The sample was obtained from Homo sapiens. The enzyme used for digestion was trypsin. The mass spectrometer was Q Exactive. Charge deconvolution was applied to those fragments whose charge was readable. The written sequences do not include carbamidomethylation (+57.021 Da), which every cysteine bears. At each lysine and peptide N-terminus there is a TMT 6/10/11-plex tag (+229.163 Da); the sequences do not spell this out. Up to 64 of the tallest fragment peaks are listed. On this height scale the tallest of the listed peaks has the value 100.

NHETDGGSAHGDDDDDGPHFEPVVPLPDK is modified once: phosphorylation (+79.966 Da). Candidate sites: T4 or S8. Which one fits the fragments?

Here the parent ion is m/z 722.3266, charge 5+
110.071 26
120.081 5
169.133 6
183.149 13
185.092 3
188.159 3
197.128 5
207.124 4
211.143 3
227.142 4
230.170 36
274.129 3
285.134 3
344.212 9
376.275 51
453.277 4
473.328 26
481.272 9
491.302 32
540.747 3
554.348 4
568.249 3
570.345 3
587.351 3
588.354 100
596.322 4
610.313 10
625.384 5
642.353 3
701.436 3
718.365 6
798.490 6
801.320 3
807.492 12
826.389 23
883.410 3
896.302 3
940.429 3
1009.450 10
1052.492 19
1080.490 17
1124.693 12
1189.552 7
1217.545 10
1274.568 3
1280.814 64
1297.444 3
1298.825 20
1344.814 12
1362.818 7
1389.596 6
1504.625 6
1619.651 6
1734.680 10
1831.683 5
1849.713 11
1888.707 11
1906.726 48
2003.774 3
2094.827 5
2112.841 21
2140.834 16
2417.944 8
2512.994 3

Putting the modification on S8 matches b5 at 826.389, b6 at 883.410 and b7 at 940.429; putting it on T4 does not. The site is S8, that is, NHETDGGS[Phospho]AHGDDDDDGPHFEPVVPLPDK.

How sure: 0.99
Fragment assignments: 376.275 = y1, 491.302 = y2, 588.354 = y3, 701.436 = y4, 798.490 = y5, 344.212 = b1, 481.272 = b2, 610.313 = b3, 826.389 = b5, 883.410 = b6, 940.429 = b7, 570.345 = y3-H2O, 1009.450 = b8-H3PO4, 1080.490 = b9-H3PO4, 540.747 = b9-H3PO4^2, 1217.545 = b10-H3PO4, 1274.568 = b11-H3PO4, 1389.596 = b12-H3PO4, 1504.625 = b13-H3PO4, 1619.651 = b14-H3PO4, 1734.680 = b15-H3PO4, 1849.713 = b16-H3PO4, 1906.726 = b17-H3PO4, 2003.774 = b18-H3PO4, 2140.834 = b19-H3PO4, 453.277 = a2, 169.133 = internal PV-CO, 183.149 = internal PL-CO, 197.128 = internal PV, 211.143 = internal PL, 285.134 = internal HF, 110.071 = imm(H), 120.081 = imm(F), 230.170 = tag ion